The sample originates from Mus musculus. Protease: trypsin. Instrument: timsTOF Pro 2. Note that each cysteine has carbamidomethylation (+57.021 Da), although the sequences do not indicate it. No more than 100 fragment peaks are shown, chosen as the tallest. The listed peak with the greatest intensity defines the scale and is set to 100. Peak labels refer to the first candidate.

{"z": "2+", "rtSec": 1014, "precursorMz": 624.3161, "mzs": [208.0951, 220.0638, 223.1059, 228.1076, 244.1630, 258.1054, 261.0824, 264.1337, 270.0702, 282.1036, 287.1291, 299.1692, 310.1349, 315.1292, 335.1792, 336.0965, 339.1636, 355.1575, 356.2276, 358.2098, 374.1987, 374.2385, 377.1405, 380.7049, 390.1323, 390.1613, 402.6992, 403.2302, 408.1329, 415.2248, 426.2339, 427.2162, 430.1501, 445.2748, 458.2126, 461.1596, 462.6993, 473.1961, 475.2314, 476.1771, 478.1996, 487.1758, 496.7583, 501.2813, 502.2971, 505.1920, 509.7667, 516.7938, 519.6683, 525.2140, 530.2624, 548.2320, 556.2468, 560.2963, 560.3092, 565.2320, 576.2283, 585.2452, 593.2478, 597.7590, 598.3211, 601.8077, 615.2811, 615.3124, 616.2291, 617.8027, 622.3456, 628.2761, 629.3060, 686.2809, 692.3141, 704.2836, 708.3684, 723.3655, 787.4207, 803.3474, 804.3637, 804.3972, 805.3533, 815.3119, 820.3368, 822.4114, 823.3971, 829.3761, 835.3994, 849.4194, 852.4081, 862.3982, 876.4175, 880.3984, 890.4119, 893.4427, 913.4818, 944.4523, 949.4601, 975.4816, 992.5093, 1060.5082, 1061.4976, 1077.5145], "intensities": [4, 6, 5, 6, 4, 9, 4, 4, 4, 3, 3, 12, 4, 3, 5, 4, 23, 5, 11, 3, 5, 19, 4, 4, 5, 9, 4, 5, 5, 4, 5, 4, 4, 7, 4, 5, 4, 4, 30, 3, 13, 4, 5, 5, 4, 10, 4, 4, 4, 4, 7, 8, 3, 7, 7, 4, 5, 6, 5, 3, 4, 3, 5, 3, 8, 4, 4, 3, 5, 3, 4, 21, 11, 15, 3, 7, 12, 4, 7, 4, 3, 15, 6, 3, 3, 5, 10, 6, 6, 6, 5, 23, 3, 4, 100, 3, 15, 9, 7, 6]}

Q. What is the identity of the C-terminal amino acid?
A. K = lysine.

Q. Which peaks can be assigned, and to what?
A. 299.1692 b3 | 315.1292 internal-DAQ | 355.1575 internal-QPE | 356.2276 y3-18 | 374.2385 y3 | 390.1613 internal-PEY | 445.2748 y4 | 475.2314 y8^2 | 505.1920 internal-PEYD | 530.2624 y9-18^2 | 560.3092 y5 | 576.2283 internal-PEYDA | 615.3124 prec-18^2 | 704.2836 internal-PEYDAQ | 723.3655 y6 | 803.3474 b7 | 852.4081 y7 | 949.4601 y8 | 1077.5145 y9

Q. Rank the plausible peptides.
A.
  GLQPEYDAQVK (99%)
Looks chimeric with: EQVANSAFVER (2+), giving 258.1054 b2 | 403.2302 y3 | 708.3684 y6 | 822.4114 y7 | 893.4427 y8 | 992.5093 y9